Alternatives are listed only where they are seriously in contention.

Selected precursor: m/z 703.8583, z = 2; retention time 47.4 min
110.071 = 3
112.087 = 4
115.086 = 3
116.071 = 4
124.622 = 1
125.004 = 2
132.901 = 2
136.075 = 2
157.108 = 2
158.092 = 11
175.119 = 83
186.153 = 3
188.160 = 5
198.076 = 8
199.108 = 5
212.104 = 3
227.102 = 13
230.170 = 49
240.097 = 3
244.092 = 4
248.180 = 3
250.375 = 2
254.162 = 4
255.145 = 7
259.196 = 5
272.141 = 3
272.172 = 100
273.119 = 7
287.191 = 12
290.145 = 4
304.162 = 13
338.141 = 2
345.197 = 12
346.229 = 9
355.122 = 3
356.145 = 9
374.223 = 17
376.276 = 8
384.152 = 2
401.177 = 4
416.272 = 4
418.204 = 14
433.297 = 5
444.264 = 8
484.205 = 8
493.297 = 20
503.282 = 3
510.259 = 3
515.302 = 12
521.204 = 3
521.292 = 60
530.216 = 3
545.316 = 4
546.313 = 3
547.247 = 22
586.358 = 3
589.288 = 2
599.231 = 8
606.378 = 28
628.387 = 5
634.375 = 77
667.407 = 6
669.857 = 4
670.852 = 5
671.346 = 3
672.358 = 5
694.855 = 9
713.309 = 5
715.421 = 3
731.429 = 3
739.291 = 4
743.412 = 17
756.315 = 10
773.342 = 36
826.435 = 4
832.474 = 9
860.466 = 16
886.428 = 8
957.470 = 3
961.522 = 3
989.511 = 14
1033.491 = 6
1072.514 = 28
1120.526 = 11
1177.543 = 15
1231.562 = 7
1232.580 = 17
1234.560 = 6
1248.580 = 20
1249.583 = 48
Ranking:
1. (tmt)-GSFLPEEQDR (confident, 99%)
PTMs: a TMT 6/10/11-plex tag on the N-terminus
Elemental formula: C58[13C]4H96N15[15N]O21
Calculated monoisotopic mass: 1405.7040 Da
Explained intensity: 57%
Bond coverage: 9 of 9
Measured neutral mass: 1405.702 Da
Residues the ladder does not order: none
Assignments:
175.119 y1
634.375 b4
521.292 b3
230.170 tag ion
773.342 y6
606.378 a4
547.247 y4
493.297 a3
374.223 b2
860.466 b6
418.204 y3
989.511 b7
227.102 int(PE)
287.191 b1
1120.526 y9
158.092 y1-NH3
756.315 y6-NH3
694.855 parent-H2O^2
356.145 int(PEE)
832.474 a6
346.229 a2
599.231 int(PEEQD)
886.428 y7
484.205 int(PEEQ)
273.119 y2-NH3
1033.491 y8
199.108 int(PE-CO)
259.196 a1
112.087 R-NH3 immonium
290.145 y2
401.177 y3-NH3
244.092 int(QD)
961.522 a7
731.429 b5
530.216 y4-NH3
503.282 b3-H2O
157.108 y1-H2O

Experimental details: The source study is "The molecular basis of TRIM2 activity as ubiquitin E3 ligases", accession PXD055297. Organisms in this study: Homo sapiens and Mus musculus. The sample: method: TMT isobaric labelling, high pH reversed-phase fractionation, nanoLC-MS/MS DDA; fraction: fraction 7. Proteolysis was carried out with trypsin. Precursor fragmentation: HCD.